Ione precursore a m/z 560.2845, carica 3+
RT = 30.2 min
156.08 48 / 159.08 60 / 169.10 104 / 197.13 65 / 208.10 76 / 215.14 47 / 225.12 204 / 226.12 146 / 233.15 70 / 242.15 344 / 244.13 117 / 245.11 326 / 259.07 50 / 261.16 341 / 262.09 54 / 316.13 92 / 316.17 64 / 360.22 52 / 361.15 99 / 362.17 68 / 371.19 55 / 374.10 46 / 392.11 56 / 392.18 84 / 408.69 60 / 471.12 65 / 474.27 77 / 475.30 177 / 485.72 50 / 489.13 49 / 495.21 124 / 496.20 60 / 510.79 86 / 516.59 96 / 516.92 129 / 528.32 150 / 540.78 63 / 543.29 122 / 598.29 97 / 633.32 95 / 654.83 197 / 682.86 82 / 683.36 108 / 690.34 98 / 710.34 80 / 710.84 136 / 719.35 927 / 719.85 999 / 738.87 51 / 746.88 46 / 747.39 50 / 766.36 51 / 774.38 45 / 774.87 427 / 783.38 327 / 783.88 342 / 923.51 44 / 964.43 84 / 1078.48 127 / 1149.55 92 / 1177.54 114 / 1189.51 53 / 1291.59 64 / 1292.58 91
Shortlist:
1. LQEIDRYASENVNK: 0.99
Modified residues: none
Elemental formula: C71H115N21O26
Precursor mass error: -0.3 ppm
Cleavages seen: 9 of 13
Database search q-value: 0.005
Neutral mass: 1677.832 Da
Order taken from the database: R6-A8, S9-E10, N13-K14
What each peak is:
y2 261.16
y3 360.22
y4 474.27
y6 690.34
y9(2+) 540.78
y10(2+) 598.29
y11(2+) 654.83
y12(2+) 719.35
y13(2+) 783.38
b2 242.15
b3 371.19
y2-NH3 244.13
y12-H2O(2+) 710.34
y12-NH3(2+) 710.84
y13-H2O(2+) 774.38
y13-NH3(2+) 774.87
b2-NH3 225.12
internal-AS 159.08
y12(2+)+i 719.85
y13(2+)+i 783.88

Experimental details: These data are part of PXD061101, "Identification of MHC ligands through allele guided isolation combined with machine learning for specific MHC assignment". Species sampled: Homo sapiens. Sample details: strain: LP-1; material: cell line MHC class I immunopeptides; extract: 50% acetonitrile C18 elution. Digestion: none; peptides measured without protease treatment. Acquisition details: instrument Q Exactive, fragmentation HCD.